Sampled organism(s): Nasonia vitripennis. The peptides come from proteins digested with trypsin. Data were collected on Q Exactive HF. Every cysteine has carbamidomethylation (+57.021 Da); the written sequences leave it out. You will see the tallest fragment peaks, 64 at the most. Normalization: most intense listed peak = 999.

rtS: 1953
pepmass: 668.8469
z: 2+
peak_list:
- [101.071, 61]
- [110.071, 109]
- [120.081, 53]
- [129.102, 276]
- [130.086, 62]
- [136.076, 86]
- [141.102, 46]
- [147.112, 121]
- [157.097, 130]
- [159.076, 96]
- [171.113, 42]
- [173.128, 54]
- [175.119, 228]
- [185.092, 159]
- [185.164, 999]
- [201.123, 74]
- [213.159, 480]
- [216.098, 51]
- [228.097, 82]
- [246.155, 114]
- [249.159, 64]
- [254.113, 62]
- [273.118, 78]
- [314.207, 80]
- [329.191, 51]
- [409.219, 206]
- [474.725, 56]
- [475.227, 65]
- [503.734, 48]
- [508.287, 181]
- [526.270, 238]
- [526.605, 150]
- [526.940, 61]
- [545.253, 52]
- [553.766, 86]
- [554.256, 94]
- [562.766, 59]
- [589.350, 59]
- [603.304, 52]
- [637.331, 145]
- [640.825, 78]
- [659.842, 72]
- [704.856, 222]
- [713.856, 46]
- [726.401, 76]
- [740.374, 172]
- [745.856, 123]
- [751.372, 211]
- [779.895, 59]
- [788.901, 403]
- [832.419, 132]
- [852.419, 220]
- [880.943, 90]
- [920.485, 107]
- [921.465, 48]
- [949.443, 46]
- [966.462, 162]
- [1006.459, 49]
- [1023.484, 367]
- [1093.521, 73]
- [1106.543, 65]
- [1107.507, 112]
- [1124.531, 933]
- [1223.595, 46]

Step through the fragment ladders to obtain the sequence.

The precursor appears at m/z 668.8469 with charge 2+; its neutral mass is 1335.679 Da.

y series, reading in from the C-terminus, initial value water plus a proton (19.018):
y1 175.119: +156.101 = R
y2 246.155: +71.036 = A
y3 409.219: +163.064 = Y
y4 508.287: +99.068 = V
y5 637.331: +129.044 = E
y6 751.372: +114.041 = N
y7 852.419: +101.047 = T
y8 966.462: +114.043 = N
y9 1023.484: +57.022 = G
y10 1124.531: +101.047 = T
y11 1223.595: +99.064 = V
From the final y ion to the full peptide (MH+): 113.09 = L/I

b ions read from the N-terminal end; the starting point is a proton (1.007):
b2 213.159: +212.152 = possibly L/I + V (order not shown)
b3 314.207: +101.048 = T

The peptide in the match is LVTGNTNEVYAR, at 1335.678 Da by calculation. Caveat: nothing in these steps tells L from I.

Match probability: 0.99
Annotated peaks: 136.076 is imm(Y), 159.076 is internal TG, 173.128 is internal VT-CO, 175.119 is y1, 185.164 is a2, 201.123 is internal VT, 213.159 is b2, 216.098 is internal NT, 246.155 is y2, 273.118 is internal TGN, 314.207 is b3, 409.219 is y3, 474.725 is y8-H2O^2+, 475.227 is y8-H2O^2+ M+1, 503.734 is y9-NH3^2+, 508.287 is y4, 553.766 is y10-H2O^2+, 554.256 is y10-NH3^2+, 562.766 is y10^2+, 603.304 is y11-H2O^2+, 637.331 is y5, 659.842 is p-H2O^2+, 751.372 is y6, 852.419 is y7, 949.443 is y8-NH3, 966.462 is y8, 1006.459 is y9-NH3, 1023.484 is y9, 1107.507 is y10-NH3, 1124.531 is y10, 1223.595 is y11